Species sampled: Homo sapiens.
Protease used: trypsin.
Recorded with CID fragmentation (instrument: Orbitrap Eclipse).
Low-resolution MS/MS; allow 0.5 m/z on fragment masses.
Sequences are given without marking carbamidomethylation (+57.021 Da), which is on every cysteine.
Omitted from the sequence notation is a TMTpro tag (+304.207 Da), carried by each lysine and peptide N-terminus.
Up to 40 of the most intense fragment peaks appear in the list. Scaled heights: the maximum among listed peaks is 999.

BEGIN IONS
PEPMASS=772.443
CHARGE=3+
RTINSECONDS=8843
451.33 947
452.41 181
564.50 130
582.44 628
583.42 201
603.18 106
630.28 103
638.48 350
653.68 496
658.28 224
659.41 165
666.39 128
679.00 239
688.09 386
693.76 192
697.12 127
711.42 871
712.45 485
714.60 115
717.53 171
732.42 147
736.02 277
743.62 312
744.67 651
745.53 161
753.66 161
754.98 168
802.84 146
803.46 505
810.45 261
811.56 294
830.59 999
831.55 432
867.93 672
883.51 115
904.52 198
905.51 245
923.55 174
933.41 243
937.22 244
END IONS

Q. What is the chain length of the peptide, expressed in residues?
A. It has 15 residues.

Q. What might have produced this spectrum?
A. LVEALPYNTSLVEMK
Conf.: very high, 99%
Other contenders: nothing close

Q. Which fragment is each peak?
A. 451.33 -> y_1, 582.44 -> y_2, 711.42 -> y_3, 810.45 -> y_4, 923.55 -> y_5, 743.62 -> y_10²⁺, 717.53 -> b_4, 830.59 -> b_5, 603.18 -> b_8²⁺, 653.68 -> b_9²⁺, 697.12 -> b_10²⁺, 753.66 -> b_11²⁺, 803.46 -> b_12²⁺, 867.93 -> b_13²⁺, 905.51 -> y_5-H2O, 688.09 -> b_10-H2O²⁺, 744.67 -> b_11-H2O²⁺, 452.41 -> y_1 13C, 583.42 -> y_2 13C, 712.45 -> y_3 13C, 831.55 -> b_5 13C

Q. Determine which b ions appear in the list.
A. b4, b5, b8, b9, b10, b11, b12 and b13.

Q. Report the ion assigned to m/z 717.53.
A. The peak at m/z 717.53 comes from b_4, that is, the first 4 residues (LVEA), charge 1+.

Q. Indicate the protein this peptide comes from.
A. Tropomodulin-1 (TMOD1, P28289), residues 272 to 286.

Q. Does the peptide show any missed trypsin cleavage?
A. None were missed.